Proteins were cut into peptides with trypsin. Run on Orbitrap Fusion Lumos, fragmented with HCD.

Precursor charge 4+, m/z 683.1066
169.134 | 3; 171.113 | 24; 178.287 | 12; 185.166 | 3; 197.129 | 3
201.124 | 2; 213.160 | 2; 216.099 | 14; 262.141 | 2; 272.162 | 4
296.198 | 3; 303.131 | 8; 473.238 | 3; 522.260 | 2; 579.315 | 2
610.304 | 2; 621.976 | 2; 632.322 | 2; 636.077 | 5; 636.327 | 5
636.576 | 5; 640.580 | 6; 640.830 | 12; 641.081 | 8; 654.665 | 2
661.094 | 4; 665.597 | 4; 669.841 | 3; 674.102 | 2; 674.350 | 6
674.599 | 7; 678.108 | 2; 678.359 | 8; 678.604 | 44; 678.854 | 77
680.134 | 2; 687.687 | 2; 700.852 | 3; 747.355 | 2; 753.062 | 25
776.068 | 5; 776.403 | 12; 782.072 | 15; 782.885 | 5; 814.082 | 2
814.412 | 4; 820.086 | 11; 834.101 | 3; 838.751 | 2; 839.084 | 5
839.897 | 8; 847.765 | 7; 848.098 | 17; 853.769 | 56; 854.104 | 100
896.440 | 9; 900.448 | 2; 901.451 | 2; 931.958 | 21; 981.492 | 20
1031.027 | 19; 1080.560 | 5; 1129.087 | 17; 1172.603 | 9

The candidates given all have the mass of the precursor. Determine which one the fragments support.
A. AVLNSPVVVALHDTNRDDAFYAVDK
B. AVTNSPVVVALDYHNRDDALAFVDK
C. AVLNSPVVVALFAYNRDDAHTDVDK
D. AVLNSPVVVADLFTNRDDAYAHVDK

Final answer: B, AVTNSPVVVALDYHNRDDALAFVDK. A count of matched b and y ions gives 3 for A, 21 for B, 3 for C and 3 for D.

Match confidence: firm
Annotated peaks:
854.10,y23+++ M+1
678.85,precursor-NH3++++
853.77,y23+++
678.60,precursor-H2O++++
753.06,y20+++
171.11,b2+
931.96,y16++
981.49,y17++
1031.03,y18++
1129.09,y20++
782.07,y21+++
216.10,int TN
640.83,y23++++ M+1
820.09,y22+++
1172.60,y21++
896.44,y15++
839.90,y14++
641.08,y23++++ M+2
303.13,int TNS
640.58,y23++++
1080.56,y19++
272.16,b3+
169.13,int PV-CO
473.24,b5+
700.85,y12++
197.13,int PV
296.20,int PVV
201.12,int VT
632.32,y11++
687.69,y18+++
654.67,y17+++
579.32,y5+
262.14,y2+